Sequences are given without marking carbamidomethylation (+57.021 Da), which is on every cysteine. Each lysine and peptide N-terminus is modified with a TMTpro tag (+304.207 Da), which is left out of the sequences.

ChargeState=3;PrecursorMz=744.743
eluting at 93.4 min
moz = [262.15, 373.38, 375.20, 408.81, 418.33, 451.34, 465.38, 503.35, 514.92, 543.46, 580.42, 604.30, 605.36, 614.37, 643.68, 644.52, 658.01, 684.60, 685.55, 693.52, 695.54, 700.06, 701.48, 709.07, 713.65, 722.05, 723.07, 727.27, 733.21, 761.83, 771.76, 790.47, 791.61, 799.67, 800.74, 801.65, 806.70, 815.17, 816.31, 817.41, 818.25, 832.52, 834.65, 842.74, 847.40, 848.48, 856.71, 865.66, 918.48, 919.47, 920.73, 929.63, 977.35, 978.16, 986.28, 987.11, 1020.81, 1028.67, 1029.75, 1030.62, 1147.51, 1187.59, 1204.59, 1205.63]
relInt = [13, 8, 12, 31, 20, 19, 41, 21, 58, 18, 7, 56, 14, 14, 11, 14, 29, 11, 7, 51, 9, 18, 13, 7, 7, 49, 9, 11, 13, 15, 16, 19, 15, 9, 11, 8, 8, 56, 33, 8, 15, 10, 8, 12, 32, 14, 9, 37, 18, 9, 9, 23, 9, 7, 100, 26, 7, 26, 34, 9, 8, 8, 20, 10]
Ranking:
  IPVMALVGNDAGWTQISR (confidence 0.99)
Modified residues: only the fixed ones | Formula: C93[13C]7H163N25[15N]2O28S | Bond coverage: 15 of 17 | Protein match: 2-hydroxyacyl-CoA lyase 2 (ILVBL, A1L0T0) | Position in protein: 539-556 | Species: Homo sapiens
Labelled peaks: y2 = 262.15; b4++ = 373.38; y3 = 375.20; b5++ = 408.81; b1 = 418.33; b6++ = 465.38; y4 = 503.35; b7++ = 514.92; y5 = 604.30; y5 isotope = 605.36; b3 = 614.37; b10++ = 658.01; b11-H2O++ = 684.60; b11++ = 693.52; y13-H2O++ = 700.06; y13++ = 709.07; b12++ = 722.05; y6 = 790.47; b13++ = 815.17; y7 = 847.40; y7 isotope = 848.48; b14-H2O++ = 856.71; b14++ = 865.66; y8 = 918.48; y8 isotope = 919.47; b15-H2O++ = 920.73; b6 or b15++ = 929.63; b16++ = 986.28; b17-H2O++ = 1020.81; b7 = 1028.67; b17++ = 1029.75; y10 = 1147.51; y11-NH3 = 1187.59; y11 = 1204.59; y11 isotope = 1205.63

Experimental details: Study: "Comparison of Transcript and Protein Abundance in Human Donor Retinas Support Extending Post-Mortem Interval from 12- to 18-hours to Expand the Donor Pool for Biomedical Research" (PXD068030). The sample was prepared from Homo sapiens. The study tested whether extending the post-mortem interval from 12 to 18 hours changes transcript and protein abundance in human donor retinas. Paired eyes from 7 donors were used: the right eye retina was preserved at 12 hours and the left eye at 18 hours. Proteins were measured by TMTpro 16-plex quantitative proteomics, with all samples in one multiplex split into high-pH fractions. The sample: material: retina (macular punch inferior to fovea); mixed in multiplex: post-mortem interval 12 h and 18 h, 7 donors; fraction: high pH fraction 32% acetonitrile. Digestion protease: trypsin. Instrument: Orbitrap Eclipse (fragmentation by CID). Expect fragment mass errors of up to 0.5 m/z.